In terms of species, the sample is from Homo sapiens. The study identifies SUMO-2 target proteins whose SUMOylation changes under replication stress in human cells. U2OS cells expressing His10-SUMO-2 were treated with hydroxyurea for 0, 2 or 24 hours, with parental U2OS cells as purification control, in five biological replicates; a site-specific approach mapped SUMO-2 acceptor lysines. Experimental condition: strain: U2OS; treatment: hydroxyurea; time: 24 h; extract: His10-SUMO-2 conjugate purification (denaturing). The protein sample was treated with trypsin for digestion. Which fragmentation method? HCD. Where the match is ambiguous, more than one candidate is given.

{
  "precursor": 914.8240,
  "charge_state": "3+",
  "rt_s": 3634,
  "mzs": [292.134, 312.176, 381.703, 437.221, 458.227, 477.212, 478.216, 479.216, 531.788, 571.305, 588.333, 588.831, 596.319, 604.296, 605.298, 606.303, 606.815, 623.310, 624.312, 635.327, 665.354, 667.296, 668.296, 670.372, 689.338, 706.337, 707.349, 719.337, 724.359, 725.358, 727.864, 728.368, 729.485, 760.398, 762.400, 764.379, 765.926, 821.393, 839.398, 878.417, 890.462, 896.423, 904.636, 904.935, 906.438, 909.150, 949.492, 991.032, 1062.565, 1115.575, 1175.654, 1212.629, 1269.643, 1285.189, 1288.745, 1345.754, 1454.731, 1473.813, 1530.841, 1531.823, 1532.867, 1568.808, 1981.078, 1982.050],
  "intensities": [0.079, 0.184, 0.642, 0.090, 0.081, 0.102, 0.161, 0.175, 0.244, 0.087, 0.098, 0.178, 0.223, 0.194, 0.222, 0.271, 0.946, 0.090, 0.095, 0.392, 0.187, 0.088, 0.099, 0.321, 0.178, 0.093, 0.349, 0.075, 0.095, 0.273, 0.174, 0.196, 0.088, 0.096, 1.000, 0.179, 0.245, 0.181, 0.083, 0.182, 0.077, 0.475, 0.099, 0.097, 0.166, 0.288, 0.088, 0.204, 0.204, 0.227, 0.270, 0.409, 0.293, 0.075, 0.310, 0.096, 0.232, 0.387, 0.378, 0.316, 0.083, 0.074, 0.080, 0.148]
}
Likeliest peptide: GALRPGNGPEILLGQGPPQQPPQQHR (confidence 0.90)
PTMs: none | Chemical formula: C119H192N40O35 | Calculated mass: 2741.4474 Da | Backbone bonds with an ion: 12 of 25 | Source protein: BMP-2-inducible protein kinase (BMP2K, Q9NSY1) | Observed mass: 2741.450 Da | Order taken from the database: G1-E10, P18-Q19, P22-Q24, H25-R26
Fragment ions: 762.400 (y(6)); 606.815 (y(10)^2+); 381.703 (y(6)^2+); 1212.629 (y(10)); 635.327 (y(11)^2+); 1473.813 (b(15)); 1530.841 (b(16)); 1288.745 (b(13)); 1269.643 (y(11)); 909.150 (parent-NH3^3+); 1175.654 (b(12)); 765.926 (b(16)^2+); 531.788 (b(11)^2+); 1454.731 (y(13)); 1115.575 (y(9)); 991.032 (b(20)^2+); 1062.565 (b(11)); 728.368 (y(13)^2+ isotope); 665.354 (y(5)); 312.176 (y(2)); 727.864 (y(13)^2+); 588.333 (b(12)^2+); 1345.754 (b(14)); 437.221 (y(7)-NH3^2+); 949.492 (b(10)); 1981.078 (b(20)); 890.462 (y(7))